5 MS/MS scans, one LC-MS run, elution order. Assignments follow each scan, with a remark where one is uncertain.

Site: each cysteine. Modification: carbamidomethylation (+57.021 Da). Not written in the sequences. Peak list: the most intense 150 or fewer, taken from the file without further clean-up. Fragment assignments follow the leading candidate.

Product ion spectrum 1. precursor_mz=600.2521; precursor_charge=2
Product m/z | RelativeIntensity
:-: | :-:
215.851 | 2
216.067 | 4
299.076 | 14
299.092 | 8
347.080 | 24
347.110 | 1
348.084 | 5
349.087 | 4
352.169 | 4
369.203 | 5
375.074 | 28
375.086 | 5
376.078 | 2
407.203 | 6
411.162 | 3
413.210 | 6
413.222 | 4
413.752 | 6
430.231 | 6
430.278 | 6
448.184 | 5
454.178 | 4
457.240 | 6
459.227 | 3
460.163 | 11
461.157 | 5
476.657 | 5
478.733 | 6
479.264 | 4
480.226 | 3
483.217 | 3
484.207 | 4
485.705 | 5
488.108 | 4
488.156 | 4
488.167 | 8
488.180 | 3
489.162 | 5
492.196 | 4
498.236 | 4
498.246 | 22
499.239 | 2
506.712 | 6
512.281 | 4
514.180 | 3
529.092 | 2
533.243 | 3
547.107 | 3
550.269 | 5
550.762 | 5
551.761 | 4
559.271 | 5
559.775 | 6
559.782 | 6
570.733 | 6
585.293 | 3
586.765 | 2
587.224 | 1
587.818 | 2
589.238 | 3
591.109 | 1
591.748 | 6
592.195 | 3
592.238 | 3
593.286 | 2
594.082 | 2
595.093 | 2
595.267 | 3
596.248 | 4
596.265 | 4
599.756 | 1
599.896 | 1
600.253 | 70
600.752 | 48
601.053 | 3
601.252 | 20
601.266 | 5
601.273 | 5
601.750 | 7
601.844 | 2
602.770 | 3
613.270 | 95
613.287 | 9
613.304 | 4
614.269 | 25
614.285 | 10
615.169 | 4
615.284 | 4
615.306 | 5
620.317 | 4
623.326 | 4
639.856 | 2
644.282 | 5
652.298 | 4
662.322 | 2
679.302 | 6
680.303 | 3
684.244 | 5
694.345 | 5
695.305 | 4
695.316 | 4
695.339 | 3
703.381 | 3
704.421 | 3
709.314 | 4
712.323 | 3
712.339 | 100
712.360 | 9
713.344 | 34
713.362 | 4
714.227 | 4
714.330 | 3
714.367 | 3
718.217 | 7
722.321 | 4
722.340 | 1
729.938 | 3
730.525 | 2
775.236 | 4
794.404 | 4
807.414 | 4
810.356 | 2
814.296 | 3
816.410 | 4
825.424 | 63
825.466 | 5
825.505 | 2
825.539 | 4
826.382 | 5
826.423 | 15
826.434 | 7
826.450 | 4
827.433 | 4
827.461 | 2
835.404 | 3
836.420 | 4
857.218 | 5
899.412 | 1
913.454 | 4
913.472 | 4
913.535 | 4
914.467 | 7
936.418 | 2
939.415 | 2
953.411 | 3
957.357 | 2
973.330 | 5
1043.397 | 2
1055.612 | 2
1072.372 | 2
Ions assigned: 347.080: a2, 348.084: a2 isotope, 352.169: y3-NH3, 369.203: y3, 375.074: b2, 376.078: b2 isotope, 413.210: y7 2+, 459.227: int(MIVD), 460.163: a3, 478.733: y8 2+, 480.226: y4-H2O, 488.156: b3, 498.246: y4, 587.224: b4, 591.748: parent-NH3 2+, 595.267: y5-H2O, 596.248: y5-NH3, 600.253: parent 2+, 600.752: parent 2+ isotope, 601.252: parent 2+ 2nd isotope, 601.750: parent 2+ 3rd isotope, 613.270: y5, 614.269: y5 isotope, 684.244: b5-H2O, 695.316: y6-NH3, 712.339: y6, 713.344: y6 isotope, 807.414: y7-H2O, 825.424: y7
Proposed peptide: Y(+79.97)MIVDEGHR, 0.99

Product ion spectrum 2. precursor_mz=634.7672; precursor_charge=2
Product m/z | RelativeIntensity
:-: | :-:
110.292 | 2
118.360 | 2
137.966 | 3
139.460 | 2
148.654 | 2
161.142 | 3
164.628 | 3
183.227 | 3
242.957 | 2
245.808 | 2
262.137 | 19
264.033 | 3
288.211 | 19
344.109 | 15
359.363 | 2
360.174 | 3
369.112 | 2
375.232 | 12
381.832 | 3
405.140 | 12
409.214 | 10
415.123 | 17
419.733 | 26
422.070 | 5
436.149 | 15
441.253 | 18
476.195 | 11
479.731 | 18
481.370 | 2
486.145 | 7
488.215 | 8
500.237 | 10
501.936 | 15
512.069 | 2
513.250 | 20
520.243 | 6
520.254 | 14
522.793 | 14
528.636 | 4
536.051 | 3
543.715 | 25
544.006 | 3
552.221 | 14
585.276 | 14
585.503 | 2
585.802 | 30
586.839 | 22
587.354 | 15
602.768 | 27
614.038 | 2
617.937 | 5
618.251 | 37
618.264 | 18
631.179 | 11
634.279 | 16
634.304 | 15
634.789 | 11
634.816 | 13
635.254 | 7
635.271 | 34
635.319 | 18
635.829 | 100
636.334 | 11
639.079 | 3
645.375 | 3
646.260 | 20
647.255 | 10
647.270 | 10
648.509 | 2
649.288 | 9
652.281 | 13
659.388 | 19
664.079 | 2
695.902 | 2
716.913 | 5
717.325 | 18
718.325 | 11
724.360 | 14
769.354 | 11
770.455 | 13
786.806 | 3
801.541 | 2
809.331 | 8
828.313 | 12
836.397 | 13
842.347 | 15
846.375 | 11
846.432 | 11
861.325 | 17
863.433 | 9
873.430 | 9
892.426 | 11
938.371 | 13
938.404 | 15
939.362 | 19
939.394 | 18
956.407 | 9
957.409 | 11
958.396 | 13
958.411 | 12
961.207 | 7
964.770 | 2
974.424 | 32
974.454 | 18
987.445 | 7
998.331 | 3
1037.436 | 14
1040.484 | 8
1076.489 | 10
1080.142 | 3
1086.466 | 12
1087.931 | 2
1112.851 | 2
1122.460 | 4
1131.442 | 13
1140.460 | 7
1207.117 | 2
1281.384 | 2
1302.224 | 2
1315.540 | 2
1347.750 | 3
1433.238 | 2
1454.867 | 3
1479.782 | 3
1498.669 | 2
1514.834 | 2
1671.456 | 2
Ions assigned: 262.137: y2, 375.232: y3, 488.215: b4-CH4SO, 552.221: b4, 602.768: parent-CH4SO 2+, 618.251: y4, 717.325: y5, 718.325: y5 isotope, 846.375: y6, 956.407: y7-H2O, 957.409: y7-NH3, 958.411: y7-NH3 isotope, 974.424: y7
Proposed peptide: FM(+15.99)QEVY(+79.97)LDK, 0.90

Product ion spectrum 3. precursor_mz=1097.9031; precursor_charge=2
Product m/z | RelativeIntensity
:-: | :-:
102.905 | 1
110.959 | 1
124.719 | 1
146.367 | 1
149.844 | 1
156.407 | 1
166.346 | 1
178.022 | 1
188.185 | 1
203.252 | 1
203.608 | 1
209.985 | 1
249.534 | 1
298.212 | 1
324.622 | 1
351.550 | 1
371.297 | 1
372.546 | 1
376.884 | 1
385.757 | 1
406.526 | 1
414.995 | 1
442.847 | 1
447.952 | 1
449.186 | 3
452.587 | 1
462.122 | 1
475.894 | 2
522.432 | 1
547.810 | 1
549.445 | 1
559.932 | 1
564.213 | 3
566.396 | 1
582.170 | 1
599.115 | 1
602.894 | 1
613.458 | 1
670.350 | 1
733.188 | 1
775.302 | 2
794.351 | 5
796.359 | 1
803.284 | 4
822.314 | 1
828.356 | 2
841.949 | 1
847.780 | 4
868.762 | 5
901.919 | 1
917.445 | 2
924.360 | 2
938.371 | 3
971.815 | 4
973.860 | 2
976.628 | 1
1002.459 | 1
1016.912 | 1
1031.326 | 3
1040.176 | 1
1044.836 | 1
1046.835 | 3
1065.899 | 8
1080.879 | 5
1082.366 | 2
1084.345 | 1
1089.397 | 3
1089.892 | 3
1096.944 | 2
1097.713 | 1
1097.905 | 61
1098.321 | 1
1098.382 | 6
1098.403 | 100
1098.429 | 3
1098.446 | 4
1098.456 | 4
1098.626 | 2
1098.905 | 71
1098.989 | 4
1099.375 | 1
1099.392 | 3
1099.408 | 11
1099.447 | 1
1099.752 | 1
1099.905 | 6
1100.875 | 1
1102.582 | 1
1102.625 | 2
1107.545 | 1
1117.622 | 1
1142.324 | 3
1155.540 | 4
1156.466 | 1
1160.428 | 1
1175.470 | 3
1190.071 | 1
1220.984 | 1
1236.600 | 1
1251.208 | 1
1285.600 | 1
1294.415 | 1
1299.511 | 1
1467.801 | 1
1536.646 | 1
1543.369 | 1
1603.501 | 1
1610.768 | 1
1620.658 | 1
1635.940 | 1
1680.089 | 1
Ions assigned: 449.186: b3, 564.213: b4, 775.302: b6-H2O, 1065.899: parent-CH4SO 2+, 1089.397: parent-NH3 2+, 1089.892: parent-NH3 2+ isotope, 1097.905: parent 2+, 1098.403: parent 2+ isotope, 1175.470: y9-H3PO4
Proposed peptide: WDFDTQEEYS(+79.97)EYM(+15.99)NNK, 0.55; else something else, 0.45

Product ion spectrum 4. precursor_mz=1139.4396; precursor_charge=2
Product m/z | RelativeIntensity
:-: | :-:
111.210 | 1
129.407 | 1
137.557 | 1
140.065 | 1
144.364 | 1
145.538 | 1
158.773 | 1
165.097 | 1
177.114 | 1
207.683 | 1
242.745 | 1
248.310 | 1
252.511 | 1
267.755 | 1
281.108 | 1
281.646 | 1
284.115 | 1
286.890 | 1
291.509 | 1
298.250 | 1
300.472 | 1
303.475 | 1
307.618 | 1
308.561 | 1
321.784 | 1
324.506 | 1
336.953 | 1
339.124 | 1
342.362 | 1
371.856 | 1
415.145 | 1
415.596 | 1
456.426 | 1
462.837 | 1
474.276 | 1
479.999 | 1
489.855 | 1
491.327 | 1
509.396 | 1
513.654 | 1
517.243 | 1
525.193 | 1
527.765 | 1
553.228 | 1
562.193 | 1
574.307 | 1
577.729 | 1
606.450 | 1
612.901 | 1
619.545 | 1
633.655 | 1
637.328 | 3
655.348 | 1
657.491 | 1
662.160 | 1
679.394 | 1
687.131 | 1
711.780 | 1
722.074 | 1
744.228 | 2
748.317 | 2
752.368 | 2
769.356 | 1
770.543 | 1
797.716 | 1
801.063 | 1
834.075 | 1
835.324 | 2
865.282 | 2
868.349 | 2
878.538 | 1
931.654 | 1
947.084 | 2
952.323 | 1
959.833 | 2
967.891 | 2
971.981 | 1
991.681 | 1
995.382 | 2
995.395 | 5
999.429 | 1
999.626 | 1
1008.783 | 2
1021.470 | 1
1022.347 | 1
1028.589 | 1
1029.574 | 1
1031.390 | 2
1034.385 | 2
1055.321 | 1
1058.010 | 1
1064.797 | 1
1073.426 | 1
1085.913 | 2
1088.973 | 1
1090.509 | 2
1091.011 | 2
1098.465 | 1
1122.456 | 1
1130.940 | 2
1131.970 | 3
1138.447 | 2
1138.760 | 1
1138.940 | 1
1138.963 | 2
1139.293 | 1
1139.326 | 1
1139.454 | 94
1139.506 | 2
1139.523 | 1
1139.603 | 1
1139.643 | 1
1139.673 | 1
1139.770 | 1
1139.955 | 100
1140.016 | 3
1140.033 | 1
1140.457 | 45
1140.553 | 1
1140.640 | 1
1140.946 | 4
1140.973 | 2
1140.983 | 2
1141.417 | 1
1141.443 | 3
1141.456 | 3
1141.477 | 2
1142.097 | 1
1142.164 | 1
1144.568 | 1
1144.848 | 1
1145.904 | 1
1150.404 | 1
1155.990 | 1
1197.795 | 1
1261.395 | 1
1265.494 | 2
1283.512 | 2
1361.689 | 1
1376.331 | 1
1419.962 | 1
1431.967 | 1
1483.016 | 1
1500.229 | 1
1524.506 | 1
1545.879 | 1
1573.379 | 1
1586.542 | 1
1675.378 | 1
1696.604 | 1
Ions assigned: 474.276: b4, 637.328: b5, 752.368: b6, 959.833: y14 2+, 995.395: b7, 1130.940: parent-NH3 2+, 1139.454: parent 2+, 1265.494: y10-H2O, 1283.512: y10
Proposed peptide: FVINYDY(+79.97)PNSSEDY(+79.97)VHR, 0.45; else FVINYDY(+79.97)PNSS(+79.97)EDYVHR, 0.25; else FVINYDY(+79.97)PNS(+79.97)SEDYVHR, 0.05; else something else, 0.25
Too few site-determining ions to place the modification firmly.

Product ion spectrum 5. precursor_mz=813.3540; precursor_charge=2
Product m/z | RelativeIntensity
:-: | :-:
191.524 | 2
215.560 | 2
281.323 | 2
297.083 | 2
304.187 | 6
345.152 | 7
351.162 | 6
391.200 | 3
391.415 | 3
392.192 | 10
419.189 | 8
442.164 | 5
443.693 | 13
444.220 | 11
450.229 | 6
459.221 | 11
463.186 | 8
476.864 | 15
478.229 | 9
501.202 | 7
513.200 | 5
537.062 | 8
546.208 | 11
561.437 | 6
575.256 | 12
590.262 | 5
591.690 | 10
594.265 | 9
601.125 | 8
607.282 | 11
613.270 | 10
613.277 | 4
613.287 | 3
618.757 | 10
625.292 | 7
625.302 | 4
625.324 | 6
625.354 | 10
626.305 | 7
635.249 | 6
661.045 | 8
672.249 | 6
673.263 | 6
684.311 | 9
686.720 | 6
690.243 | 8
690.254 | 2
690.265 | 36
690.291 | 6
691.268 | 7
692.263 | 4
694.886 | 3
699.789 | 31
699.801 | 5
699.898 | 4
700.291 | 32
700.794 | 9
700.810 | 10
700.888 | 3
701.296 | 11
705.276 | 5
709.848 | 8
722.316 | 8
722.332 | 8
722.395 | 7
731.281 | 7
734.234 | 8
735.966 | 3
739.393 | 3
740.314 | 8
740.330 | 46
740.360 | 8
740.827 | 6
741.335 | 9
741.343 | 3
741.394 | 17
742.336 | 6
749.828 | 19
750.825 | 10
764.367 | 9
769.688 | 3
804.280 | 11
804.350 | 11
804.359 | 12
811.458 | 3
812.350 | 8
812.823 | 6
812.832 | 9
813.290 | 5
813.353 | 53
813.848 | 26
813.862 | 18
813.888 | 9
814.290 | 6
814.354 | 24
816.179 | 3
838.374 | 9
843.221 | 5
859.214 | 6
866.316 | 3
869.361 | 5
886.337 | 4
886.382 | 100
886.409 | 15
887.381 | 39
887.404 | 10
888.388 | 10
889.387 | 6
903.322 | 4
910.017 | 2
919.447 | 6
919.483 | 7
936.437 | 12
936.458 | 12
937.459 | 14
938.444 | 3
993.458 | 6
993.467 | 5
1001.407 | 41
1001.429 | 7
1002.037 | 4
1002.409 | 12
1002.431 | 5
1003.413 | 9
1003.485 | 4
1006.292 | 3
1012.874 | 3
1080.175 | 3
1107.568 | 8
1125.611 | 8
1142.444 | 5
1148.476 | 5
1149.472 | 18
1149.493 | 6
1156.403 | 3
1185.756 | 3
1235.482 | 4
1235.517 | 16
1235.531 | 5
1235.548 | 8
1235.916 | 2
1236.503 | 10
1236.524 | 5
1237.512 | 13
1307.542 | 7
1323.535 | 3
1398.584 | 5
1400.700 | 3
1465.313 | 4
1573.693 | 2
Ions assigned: 391.200: b4, 443.693: y7 2+, 459.221: int(FDPV), 478.229: b5, 501.202: y8 2+, 513.200: int(YSFD), 546.208: y3, 607.282: b6-H2O, 625.302: b6, 672.249: y5-H2O, 690.265: y5, 691.268: y5 isotope, 699.789: y11 2+, 700.291: y11 2+ isotope, 700.794: y11 2+ 2nd isotope, 701.296: y11 2+ 3rd isotope, 722.316: b7-H2O, 740.314: y12-H2O 2+, 740.330: b7, 741.335: b7 isotope, 742.336: b7 2nd isotope, 764.367: parent-H3PO4 2+, 804.350: parent-H2O 2+, 813.353: parent 2+, 813.848: parent 2+ isotope, 869.361: y7-NH3, 886.382: y7, 887.381: y7 isotope, 888.388: y7 2nd isotope, 889.387: y7 3rd isotope, 936.437: b9, 993.467: b10, 1001.407: y8, 1002.409: y8 isotope, 1003.413: y8 2nd isotope, 1148.476: y9, 1235.517: y10, 1323.535: b12, 1398.584: y11
Proposed peptide: GAVYSFDPVGSY(+79.97)QR, 0.99

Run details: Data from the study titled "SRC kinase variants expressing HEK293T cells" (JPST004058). Origin (species): Homo sapiens. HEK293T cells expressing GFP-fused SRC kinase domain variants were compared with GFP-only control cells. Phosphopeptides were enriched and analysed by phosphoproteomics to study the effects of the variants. Protease: trypsin.